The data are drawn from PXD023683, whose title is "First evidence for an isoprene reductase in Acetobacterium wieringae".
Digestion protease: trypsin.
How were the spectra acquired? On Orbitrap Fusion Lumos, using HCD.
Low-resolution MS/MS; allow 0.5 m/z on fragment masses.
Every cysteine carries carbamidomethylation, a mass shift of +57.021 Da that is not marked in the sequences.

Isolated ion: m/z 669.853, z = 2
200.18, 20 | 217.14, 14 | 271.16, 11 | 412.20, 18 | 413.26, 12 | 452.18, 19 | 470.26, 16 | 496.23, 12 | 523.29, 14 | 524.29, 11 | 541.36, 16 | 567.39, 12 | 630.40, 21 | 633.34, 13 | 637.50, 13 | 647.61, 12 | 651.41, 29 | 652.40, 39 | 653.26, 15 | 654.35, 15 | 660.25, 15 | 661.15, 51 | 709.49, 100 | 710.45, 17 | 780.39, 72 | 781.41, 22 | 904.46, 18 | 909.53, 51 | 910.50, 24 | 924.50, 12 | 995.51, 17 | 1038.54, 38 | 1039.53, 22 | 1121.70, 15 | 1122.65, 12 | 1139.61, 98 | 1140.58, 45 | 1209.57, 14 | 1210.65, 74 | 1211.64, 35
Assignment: KATEEAPARPAPT
How sure: high
PTMs: none
Molecular formula: C57H95N17O20
Intensity explained: 68%
Labelled peaks: {"217.14": "y2 +PT", "541.36": "y5 +RPA", "709.49": "y7 +PA", "780.39": "y8 +A", "909.53": "y9 +E", "1038.54": "y10 +E", "1139.61": "y11 +T", "1210.65": "y12 +A", "200.18": "b2 +KA", "630.40": "b6", "271.16": "y3-NH3", "523.29": "y5-H2O", "412.20": "b4-H2O", "661.15": "prec-H2O²⁺", "710.45": "y7 iso1", "910.50": "y9 iso1", "1039.53": "y10 iso1", "1140.58": "y11 iso1", "1211.64": "y12 iso1"}